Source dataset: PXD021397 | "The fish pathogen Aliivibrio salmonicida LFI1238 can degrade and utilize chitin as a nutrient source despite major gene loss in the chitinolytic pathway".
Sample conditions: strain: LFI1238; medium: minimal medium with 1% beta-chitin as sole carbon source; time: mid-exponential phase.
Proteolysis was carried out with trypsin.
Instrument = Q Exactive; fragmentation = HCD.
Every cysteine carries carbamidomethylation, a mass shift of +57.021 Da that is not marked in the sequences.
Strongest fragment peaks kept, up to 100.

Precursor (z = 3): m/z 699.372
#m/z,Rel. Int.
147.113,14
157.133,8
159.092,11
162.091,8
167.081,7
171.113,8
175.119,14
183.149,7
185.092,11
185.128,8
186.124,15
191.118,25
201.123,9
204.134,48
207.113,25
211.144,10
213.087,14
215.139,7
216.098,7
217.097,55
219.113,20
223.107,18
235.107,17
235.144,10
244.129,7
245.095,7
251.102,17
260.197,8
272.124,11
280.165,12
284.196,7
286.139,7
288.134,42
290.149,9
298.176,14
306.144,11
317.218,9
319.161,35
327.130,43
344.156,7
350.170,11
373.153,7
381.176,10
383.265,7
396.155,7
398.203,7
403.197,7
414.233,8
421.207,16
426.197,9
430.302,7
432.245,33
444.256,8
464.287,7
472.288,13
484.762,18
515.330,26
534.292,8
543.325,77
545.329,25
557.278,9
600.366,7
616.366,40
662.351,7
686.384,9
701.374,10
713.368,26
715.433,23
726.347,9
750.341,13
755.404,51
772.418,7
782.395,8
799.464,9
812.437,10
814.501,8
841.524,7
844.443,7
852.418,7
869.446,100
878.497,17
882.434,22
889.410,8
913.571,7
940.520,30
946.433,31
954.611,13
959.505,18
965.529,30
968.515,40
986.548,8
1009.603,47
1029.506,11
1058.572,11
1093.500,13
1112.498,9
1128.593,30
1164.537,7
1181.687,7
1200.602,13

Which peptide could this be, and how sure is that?
RLSSVPDNVYSYVAIIDGK (near certain)

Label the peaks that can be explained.
y1	147.113
y2-18	186.124
y2	204.134
internal VAI	284.196
internal IDG	286.139
y3	319.161
internal PDN	327.130
internal VYS	350.170
y4-18	414.233
internal SYVA	421.207
internal VPDN	426.197
y4	432.245
b4	444.256
b9^2	484.762
a5	515.330
b5	543.325
y5	545.329
y6	616.366
y12-18^2	662.351
y7	715.433
b7	755.404
b8-17	852.418
b8	869.446
y8	878.497
a9	940.520
y9	965.529
b9	968.515
y10	1128.593
b11-18	1200.602